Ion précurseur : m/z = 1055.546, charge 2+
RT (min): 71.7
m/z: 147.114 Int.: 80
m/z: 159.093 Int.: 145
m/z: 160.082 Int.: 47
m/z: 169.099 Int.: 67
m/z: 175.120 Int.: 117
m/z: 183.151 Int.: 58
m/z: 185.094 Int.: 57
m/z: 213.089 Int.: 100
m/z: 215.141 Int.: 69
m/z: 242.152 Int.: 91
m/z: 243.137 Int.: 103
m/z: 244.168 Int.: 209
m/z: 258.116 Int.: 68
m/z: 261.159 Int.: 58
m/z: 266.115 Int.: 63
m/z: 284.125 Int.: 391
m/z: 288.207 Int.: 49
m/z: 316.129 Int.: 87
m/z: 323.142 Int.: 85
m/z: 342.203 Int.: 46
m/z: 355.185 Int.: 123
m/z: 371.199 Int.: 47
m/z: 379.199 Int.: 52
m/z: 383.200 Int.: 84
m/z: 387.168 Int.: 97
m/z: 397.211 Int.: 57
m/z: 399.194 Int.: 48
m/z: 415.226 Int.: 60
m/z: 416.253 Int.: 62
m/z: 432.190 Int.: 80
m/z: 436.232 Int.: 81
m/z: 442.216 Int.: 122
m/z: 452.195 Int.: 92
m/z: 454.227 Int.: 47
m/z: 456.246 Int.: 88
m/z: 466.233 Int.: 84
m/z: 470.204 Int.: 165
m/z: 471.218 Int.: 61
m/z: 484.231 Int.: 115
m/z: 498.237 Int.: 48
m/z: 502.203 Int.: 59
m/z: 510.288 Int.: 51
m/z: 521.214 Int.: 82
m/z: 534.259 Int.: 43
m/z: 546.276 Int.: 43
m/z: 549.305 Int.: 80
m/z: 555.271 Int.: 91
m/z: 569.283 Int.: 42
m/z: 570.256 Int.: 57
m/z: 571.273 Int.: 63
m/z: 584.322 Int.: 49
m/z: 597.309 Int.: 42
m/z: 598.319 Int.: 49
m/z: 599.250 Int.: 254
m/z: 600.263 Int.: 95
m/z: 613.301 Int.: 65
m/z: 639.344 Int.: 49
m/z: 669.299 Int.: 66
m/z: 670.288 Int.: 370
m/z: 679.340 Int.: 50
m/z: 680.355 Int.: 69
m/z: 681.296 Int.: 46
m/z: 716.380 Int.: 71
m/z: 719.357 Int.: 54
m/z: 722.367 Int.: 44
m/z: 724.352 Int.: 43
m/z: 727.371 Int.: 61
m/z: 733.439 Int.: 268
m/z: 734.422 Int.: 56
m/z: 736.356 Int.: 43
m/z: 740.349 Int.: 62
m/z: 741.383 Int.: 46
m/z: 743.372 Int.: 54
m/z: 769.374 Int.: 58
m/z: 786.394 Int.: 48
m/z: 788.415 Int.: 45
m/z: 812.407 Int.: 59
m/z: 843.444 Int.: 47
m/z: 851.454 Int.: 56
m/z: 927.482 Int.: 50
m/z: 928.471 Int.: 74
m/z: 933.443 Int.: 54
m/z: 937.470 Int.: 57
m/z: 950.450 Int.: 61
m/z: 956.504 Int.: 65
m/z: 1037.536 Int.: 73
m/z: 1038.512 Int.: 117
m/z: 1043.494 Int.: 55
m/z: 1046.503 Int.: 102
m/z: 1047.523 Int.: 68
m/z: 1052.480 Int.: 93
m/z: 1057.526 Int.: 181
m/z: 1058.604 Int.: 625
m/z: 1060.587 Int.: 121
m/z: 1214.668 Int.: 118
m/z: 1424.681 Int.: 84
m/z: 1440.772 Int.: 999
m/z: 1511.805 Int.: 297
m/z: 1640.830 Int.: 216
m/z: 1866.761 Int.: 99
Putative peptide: DPAWEAPEGVPIDAIIFGGR
Confidence: confident
Formula: C97H144N24O29 | Backbone bonds with an ion: 9 of 19 | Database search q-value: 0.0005 | Protein's organism: Homo sapiens | Measured neutral mass: 2109.077 Da
Fragment ions: W immonium = 159.093 | PA internal = 169.099 | y1+ = 175.120 | a2+ = 185.094 | b2+ = 213.089 | IF internal = 261.159 | b3-H2O+ = 266.115 | b3+ = 284.125 | WE internal = 316.129 | AWE internal = 387.168 | PIDA internal = 397.211 | y4+ = 436.232 | b4-H2O+ = 452.195 | b4+ = 470.204 | b5+ = 599.250 | b6+ = 670.288 | y7+ = 733.439 | b10+ = 1052.480 | y10+ = 1058.604 | y14+ = 1440.772 | y15+ = 1511.805

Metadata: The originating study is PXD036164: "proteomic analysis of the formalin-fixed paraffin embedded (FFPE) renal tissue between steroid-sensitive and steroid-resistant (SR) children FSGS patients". Derived from Homo sapiens. Recorded for this sample: material: kidney biopsy, formalin-fixed paraffin-embedded; clinical group: focal segmental glomerulosclerosis (children). Peptides were produced with trypsin as the protease. The peptide ions were fragmented by HCD; the mass spectrometer was Q Exactive HF.